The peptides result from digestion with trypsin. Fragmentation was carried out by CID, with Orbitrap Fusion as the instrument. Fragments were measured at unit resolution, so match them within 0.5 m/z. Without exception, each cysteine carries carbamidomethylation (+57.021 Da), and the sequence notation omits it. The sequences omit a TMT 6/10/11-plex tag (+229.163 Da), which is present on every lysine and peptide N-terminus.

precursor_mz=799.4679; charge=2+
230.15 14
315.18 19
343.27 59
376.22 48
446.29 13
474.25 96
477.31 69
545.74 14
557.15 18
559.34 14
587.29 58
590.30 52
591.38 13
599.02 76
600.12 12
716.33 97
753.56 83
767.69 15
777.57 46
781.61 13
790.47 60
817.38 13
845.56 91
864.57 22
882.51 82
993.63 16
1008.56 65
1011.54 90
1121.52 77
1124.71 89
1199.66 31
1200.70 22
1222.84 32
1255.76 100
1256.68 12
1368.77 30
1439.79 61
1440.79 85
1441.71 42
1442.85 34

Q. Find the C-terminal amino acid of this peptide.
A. Lysine, symbol K.

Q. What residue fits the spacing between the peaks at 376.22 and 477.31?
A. Taking the difference yields 101.09, in agreement with threonine (T), residue mass 101.05.

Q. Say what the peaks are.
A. 376.22 y(1); 477.31 y(2); 590.30 y(3); 753.56 y(4); 882.51 y(5); 1011.54 y(6); 1124.71 y(7); 1255.76 y(8); 343.27 b(1); 474.25 b(2); 587.29 b(3); 716.33 b(4); 845.56 b(5); 1008.56 b(6); 1121.52 b(7); 1222.84 b(8); 864.57 y(5)-18; 993.63 y(6)-18; 315.18 a(1); 446.29 a(2); 559.34 a(3); 817.38 a(5); 790.47 precursor-18^2; 591.38 y(3) isotope; 1256.68 y(8) isotope

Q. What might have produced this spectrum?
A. LMIEEYLTK
Conf.: confident
Other possibilities: nothing close

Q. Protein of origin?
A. BAG family molecular chaperone regulator 3 (BAG3, O95817), residues 452 to 460.